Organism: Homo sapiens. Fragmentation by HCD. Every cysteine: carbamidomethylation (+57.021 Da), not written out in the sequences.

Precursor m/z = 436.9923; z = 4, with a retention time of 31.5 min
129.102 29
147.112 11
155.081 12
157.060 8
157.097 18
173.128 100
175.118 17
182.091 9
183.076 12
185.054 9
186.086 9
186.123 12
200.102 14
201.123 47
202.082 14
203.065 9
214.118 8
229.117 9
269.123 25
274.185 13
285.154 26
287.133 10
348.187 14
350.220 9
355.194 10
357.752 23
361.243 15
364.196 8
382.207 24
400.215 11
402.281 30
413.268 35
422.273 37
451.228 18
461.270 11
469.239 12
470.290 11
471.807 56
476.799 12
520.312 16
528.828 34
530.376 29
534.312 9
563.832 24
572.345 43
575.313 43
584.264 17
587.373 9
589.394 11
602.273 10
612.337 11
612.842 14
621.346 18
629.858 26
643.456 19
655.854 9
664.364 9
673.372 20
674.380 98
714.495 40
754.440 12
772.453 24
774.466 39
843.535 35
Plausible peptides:
1) QASLSDSNVEALKKLAA, probability 99%
Modifications: none; Molecular formula: C74H129N21O27; Calculated mass: 1743.9367 Da; Precursor error: +2.0 ppm; Intensity explained: 58%; Observed mass: 1743.940 Da; Stretches of unproven order: Q1-A2, K14-A17
Ion assignments:
129.102 29 ?
147.112 11 ?
155.081 12 ?
157.060 8 ?
157.097 18 ?
173.128 100 internal SL-CO
175.118 17 ?
182.091 9 b_2-H2O
183.076 12 b_2-NH3
185.054 9 ?
186.086 9 ?
186.123 12 ?
200.102 14 b_2
201.123 47 internal SL
202.082 14 internal SN
203.065 9 ?
214.118 8 ?
229.117 9 ?
269.123 25 b_3-H2O
274.185 13 ?
285.154 26 ?
287.133 10 b_3
348.187 14 ?
350.220 9 ?
355.194 10 ?
357.752 23 y_7^2
361.243 15 ?
364.196 8 ?
382.207 24 b_4-H2O
400.215 11 b_4
402.281 30 y_4
413.268 35 y_8-H2O^2
422.273 37 y_8^2
451.228 18 ?
461.270 11 ?
469.239 12 b_5-H2O
470.290 11 ?
471.807 56 y_9^2
476.799 12 ?
520.312 16 y_10-NH3^2
528.828 34 y_10^2
530.376 29 y_5
534.312 9 ?
563.832 24 y_11-NH3^2
572.345 43 y_11^2
575.313 43 ?
584.264 17 b_6-H2O
587.373 9 ?
589.394 11 ?
602.273 10 b_6
612.337 11 ?
612.842 14 ?
621.346 18 y_12-NH3^2
629.858 26 y_12^2
643.456 19 y_6
655.854 9 ?
664.364 9 y_13-H2O^2
673.372 20 y_13^2
674.380 98 ?
714.495 40 y_7
754.440 12 ?
772.453 24 ?
774.466 39 ?
843.535 35 y_8